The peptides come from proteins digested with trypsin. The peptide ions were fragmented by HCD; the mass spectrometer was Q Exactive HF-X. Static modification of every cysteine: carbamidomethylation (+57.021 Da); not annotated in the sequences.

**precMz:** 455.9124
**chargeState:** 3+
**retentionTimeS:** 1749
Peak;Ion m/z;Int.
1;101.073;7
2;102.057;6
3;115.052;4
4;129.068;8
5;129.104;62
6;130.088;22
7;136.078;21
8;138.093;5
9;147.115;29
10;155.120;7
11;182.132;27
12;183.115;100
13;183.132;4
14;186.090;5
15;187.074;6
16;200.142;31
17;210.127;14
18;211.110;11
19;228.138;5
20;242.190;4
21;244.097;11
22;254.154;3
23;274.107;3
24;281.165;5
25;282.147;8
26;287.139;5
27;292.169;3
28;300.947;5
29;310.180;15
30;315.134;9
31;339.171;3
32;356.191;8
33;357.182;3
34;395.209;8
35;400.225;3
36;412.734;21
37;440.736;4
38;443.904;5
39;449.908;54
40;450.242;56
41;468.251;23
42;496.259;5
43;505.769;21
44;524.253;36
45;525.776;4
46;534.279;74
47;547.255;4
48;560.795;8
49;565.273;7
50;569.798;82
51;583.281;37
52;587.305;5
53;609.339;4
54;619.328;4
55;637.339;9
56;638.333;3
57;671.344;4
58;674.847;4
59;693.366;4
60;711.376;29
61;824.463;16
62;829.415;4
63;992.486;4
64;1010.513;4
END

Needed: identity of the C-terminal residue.
Lysine, written K.

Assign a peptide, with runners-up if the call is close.
QVAGGELKDGTYK
Conf.: very strong

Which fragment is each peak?
569.798  y11++
534.279  y10++
129.104  y1-H2O
450.242  y4-H2O
449.908  prec-H2O+++
583.281  y5
524.253  b6-H2O
200.142  a2
711.376  y6
147.115  y1
468.251  y4
130.088  y1-NH3
136.078  imm(Y)
412.734  y7++
505.769  y9++
824.463  y7
310.180  y2
210.127  b2-H2O
244.097  int(GGE)
211.110  b2-NH3
315.134  int(AGGE)
637.339  b7-H2O
129.068  int(AG)
395.209  b5-H2O
560.795  y11-H2O++
282.147  b3-NH3
101.073  a1
565.273  y5-H2O
187.074  int(GE)
102.057  imm(E)
228.138  b2
281.165  b3-H2O
186.090  int(AGG)
242.190  int(LK)
440.736  b9-H2O++
693.366  y6-H2O
115.052  int(GG)
619.328  y12++
357.182  int(GGEL)
339.171  b4-NH3
292.169  y2-H2O
274.107  int(DGT)

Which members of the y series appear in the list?
y1, y2, y4, y5, y6, y7, y9, y10, y11 and y12.